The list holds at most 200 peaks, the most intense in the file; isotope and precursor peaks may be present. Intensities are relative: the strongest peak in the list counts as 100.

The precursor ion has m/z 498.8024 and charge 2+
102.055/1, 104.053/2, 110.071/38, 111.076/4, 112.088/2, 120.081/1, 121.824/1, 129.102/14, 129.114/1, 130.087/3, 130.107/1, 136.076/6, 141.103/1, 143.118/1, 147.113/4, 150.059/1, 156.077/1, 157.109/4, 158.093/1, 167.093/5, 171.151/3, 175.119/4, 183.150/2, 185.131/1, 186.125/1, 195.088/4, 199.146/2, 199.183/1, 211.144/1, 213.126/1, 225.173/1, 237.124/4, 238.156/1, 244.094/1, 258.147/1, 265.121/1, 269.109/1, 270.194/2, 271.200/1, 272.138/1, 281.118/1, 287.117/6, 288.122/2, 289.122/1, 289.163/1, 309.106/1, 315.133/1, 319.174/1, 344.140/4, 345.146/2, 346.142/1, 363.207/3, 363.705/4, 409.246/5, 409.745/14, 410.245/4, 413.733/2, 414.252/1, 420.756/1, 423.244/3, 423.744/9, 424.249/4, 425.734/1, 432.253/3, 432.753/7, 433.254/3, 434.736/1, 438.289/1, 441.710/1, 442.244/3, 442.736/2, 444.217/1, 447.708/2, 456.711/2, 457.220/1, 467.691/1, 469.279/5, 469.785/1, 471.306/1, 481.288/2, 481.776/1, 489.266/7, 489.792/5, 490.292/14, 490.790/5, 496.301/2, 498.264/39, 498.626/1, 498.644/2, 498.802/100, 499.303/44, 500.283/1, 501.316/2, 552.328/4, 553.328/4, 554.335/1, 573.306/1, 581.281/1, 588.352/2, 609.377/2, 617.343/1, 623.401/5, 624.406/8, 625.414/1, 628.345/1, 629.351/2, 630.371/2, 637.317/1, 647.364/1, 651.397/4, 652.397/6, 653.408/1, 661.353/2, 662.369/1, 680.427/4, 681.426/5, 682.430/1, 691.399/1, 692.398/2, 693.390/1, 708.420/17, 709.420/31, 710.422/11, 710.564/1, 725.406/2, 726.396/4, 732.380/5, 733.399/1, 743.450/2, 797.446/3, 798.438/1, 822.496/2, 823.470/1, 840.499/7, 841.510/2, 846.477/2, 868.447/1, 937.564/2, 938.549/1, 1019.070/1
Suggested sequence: RPIELVNR (highly likely, 90%)
Modifications: none
Chemical formula: C43H77N15O12
Precursor error: +2.6 ppm
Bonds covered: 7 of 7
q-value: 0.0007
Precursor neutral mass: 995.590 Da
Fragment ions:
175.119 y1
289.163 y2
501.316 y4
630.371 y5
743.450 y6
840.499 y7
420.756 y7++
496.301 b4
609.377 b5
822.496 b7
157.109 y1-H2O
158.093 y1-NH3
272.138 y2-NH3
363.705 y6-NH3++
823.470 y7-NH3
129.114 a1
489.792 parent-H2O++
490.292 parent-NH3++
498.802 parent++
102.055 Imm-E
112.088 Imm-R-NH3
490.790 parent-NH3++ 13C
499.303 parent++ 13C
841.510 y7 13C

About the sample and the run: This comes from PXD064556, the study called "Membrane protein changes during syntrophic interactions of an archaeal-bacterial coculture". The study covers Nitratidesulfovibrio vulgaris str. Hildenborough and Methanococcus maripaludis S2. The sample: treatment: monoculture; material: whole cells; medium: CCMA medium, anaerobic, 37 °C; time: stationary phase. The digest was prepared with trypsin. Run on Orbitrap Exploris 480, fragmented with HCD.